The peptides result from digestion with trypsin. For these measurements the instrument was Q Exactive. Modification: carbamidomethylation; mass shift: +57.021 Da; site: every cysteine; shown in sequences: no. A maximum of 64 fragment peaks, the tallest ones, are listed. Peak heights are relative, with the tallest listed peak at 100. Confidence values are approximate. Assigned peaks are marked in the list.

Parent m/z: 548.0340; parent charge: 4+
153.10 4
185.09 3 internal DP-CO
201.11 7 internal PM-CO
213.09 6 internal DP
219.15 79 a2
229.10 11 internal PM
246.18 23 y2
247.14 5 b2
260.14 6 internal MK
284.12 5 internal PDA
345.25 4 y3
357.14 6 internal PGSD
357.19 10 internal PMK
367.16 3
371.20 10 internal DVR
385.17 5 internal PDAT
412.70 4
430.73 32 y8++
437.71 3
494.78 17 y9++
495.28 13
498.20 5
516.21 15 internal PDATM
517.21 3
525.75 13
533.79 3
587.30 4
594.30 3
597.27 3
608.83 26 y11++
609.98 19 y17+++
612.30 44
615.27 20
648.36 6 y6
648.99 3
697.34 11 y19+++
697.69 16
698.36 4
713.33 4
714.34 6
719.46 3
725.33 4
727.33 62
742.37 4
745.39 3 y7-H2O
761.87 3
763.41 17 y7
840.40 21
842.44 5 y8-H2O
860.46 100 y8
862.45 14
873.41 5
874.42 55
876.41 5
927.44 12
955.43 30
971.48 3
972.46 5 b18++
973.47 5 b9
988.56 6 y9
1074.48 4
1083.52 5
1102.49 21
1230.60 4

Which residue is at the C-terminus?
Lysine (K)

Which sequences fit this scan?
#1 VFDVRPGSDPMKPDATMVVK 0.99

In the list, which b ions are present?
b2, b9 and b18.